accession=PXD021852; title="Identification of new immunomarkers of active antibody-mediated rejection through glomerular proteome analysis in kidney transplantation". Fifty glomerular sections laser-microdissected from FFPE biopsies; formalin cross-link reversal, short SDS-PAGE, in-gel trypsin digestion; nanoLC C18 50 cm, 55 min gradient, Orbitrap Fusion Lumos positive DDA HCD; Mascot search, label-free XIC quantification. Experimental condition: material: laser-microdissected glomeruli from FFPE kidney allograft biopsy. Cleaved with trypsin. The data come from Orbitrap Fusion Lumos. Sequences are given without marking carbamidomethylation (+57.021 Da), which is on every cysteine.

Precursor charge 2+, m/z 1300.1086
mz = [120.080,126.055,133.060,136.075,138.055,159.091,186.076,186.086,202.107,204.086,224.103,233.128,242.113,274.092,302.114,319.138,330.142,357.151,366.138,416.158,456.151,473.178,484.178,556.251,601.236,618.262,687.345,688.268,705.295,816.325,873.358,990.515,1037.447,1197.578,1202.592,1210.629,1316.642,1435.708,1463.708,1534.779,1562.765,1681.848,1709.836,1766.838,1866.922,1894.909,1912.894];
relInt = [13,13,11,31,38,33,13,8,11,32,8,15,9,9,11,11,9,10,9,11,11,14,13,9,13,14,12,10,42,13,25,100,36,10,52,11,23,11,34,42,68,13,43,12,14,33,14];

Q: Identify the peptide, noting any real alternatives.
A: SGPFGQIFRPDNFVFGQSGAGNNW (secure, 99%)

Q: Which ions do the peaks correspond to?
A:
120.080  imm. F
159.091  imm. W
186.086  int(GQ)
224.103  b3-H2O
242.113  b3
302.114  y2-NH3
319.138  y2
330.142  int(GQSG)
357.151  int(AGNN)
416.158  y3-NH3
473.178  y4-NH3
556.251  b6-H2O
601.236  y6-NH3
618.262  y6
687.345  b7
688.268  y7-NH3
705.295  y7
816.325  y8-NH3
873.358  y9-NH3
990.515  b9
1037.447  y10
1202.592  b11
1316.642  b12
1435.708  a13
1463.708  b13
1534.779  a14
1562.765  b14
1681.848  a15
1709.836  b15
1766.838  b16
1866.922  a17
1894.909  b17
1912.894  y17

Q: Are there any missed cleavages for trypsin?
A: Zero.